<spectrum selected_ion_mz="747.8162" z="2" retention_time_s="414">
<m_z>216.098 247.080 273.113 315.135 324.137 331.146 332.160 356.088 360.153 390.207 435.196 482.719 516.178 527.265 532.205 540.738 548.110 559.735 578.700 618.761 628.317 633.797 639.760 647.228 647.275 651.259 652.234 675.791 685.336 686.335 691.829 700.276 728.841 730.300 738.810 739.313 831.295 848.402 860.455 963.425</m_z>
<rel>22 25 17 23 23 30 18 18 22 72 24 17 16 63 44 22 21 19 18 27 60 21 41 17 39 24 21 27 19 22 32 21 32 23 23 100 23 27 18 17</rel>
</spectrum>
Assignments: y3 = 390.207, y4 = 527.265, y5 = 628.317, y6 = 685.336, y7 = 848.402, y8 = 963.425, y11²⁺ = 618.761, y12²⁺ = 647.275, y13²⁺ = 675.791, b5 = 360.153, b7 = 532.205, b8 = 647.228, y10-NH3²⁺ = 559.735, b14-NH3²⁺ = 652.234, precursor-H2O²⁺ = 738.810, precursor-NH3²⁺ = 739.313, int(NT) = 216.098
Potential peptides:
#1 SGGGTGDDYGTHNTR, 99%
Precursor mass error: +3.2 ppm | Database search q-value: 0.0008 | Observed mass: 1493.618 Da | Specificity: one end was not made by the enzyme | Residues whose order the peaks leave open: S1-G2, G6-D7, N13-R15

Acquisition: These spectra were measured on timsTOF Pro.